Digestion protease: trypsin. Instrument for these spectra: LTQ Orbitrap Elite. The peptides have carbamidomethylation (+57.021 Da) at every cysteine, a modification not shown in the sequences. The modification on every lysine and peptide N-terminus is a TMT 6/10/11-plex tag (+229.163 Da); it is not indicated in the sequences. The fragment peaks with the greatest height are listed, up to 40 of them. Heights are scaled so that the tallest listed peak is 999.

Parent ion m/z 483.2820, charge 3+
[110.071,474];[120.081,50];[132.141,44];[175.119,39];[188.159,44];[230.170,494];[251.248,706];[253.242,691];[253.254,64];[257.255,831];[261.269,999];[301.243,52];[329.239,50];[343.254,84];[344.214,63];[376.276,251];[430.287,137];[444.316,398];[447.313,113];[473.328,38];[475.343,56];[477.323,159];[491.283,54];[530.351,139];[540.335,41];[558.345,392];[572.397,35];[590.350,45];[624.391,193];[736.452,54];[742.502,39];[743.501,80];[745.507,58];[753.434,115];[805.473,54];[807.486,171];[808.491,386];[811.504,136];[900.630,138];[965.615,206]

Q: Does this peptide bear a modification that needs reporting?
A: Modifications to report: none.

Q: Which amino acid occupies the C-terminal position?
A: It is lysine (K).

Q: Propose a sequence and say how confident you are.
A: ISQHEFTK
Match confidence: almost certain, 99%

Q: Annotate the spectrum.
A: 110.071 H immonium, 120.081 F immonium, 230.170 intact tag, 343.254 b1+, 376.276 y1+, 430.287 b2+, 477.323 y2+, 530.351 a3+, 540.335 b3-H2O+, 558.345 b3+, 624.391 y3+, 753.434 y4+

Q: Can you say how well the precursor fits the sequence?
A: Error +0.4 ppm vs. calculated m/z 483.2818.

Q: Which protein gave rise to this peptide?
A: SMP-30/Gluconolactonase/LRE-like region domain-containing protein (MGAL_10B031024, A0A8B6E582), residues 9 to 16.

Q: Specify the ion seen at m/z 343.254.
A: mz=343.254; ion=b1+; description=the first residue (I), charge 1+

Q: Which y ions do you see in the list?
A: y1, y2, y3 and y4.